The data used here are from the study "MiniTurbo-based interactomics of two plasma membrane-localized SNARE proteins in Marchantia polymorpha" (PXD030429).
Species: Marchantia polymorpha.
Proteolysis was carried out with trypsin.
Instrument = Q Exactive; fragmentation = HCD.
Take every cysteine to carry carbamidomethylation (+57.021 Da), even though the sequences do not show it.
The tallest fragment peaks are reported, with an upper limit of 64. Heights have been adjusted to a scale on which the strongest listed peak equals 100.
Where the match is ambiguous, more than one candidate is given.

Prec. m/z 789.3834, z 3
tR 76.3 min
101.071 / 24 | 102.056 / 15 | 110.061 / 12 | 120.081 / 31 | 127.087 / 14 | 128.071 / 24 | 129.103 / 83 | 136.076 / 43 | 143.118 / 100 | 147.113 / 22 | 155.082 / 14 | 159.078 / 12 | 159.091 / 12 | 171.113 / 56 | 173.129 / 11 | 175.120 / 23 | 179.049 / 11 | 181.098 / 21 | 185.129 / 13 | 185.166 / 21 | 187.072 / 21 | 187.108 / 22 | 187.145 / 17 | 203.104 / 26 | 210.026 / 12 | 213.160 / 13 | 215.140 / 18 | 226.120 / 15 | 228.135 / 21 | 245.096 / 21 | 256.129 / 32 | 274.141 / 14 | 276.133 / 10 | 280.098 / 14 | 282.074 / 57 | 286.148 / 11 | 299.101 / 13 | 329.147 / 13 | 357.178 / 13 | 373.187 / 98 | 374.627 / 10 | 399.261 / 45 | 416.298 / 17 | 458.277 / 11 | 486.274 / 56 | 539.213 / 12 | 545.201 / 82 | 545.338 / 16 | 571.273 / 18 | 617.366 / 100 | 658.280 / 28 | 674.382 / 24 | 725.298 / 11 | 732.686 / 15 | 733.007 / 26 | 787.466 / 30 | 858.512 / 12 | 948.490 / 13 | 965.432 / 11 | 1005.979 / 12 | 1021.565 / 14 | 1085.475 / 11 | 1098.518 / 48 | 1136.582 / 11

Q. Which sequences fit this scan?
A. AVGEDGEEKDVTDYALEELRK (prob. 0.99)

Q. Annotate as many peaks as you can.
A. 143.118 [a2], 129.103 [y1-18], 171.113 [b2], 1098.518 [y19^2], 136.076 [Y immonium], 787.466 [y6], 674.382 [y5], 147.113 [y1], 228.135 [b3], 416.298 [y3], 545.338 [y4], 732.686 [y19^3], 102.056 [E immonium], 1021.565 [y8], 357.178 [b4], 858.512 [y7], 1136.582 [y9]